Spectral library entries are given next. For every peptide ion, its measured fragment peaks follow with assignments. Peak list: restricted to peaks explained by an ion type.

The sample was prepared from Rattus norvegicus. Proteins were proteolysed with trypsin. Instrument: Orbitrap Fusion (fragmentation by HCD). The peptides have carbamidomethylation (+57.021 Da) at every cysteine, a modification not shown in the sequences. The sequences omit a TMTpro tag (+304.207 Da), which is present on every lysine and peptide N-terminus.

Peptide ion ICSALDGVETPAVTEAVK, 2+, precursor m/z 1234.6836
268.165 7 internal PAV
305.214 51 cleaved tag
390.304 28 a_1
418.298 60 b_1
451.320 100 y_1
550.388 32 y_2
578.329 17 b_2
621.425 25 y_3
637.365 7 a_3
665.361 19 b_3
708.403 7 a_4
736.397 31 b_4
750.467 13 y_4
849.482 18 b_5
851.515 21 y_5
950.582 7 y_6
964.508 41 b_6
1021.530 16 b_7
1118.674 20 y_8
1120.597 15 b_8
1249.640 13 b_9
1350.688 7 b_10
1351.690 10 b_10 iso1
Match confidence: 0.99

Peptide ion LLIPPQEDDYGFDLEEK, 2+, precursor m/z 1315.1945
226.119 2 internal PQ
305.214 16 cleaved tag
323.171 3 internal PPQ
355.161 2 internal PQE
390.303 18 a_1
418.298 66 b_1
451.320 13 y_1
452.214 3 internal PPQE
470.188 2 internal PQED
503.387 9 a_2
531.382 100 b_2
567.241 6 internal PPQED
580.362 7 y_2
585.215 2 internal PQEDD
616.471 12 a_3
644.466 41 b_3
682.268 7 internal PPQEDD
691.393 2 y_3-H2O
709.405 5 y_3
822.489 7 y_4
937.516 4 y_5
993.468 3 y_14^2+
993.970 7 y_14^2+ iso1
1141.605 3 y_7
1304.669 3 y_8
Match confidence: 0.99

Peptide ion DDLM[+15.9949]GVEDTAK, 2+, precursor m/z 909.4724
305.214 74 cleaved tag
392.247 28 a_1
420.241 38 b_1
451.320 77 y_1
505.331 12 y_2-NH3
507.273 10 a_2
522.357 32 y_2
535.268 87 b_2
620.357 20 a_3
623.405 53 y_3
648.352 34 b_3
731.390 12 b_4-CH4SO
738.432 19 y_4
788.411 16 b_5-CH4SO
867.474 17 y_5
877.476 100 prec-CH4SO^2+
887.480 16 b_6-CH4SO
951.475 12 b_6
1023.563 19 y_7
1106.600 12 y_8-CH4SO
1131.548 31 b_8-CH4SO
1195.543 12 b_8
1219.683 16 y_9-CH4SO
1334.710 11 y_10-CH4SO
Match confidence: 0.99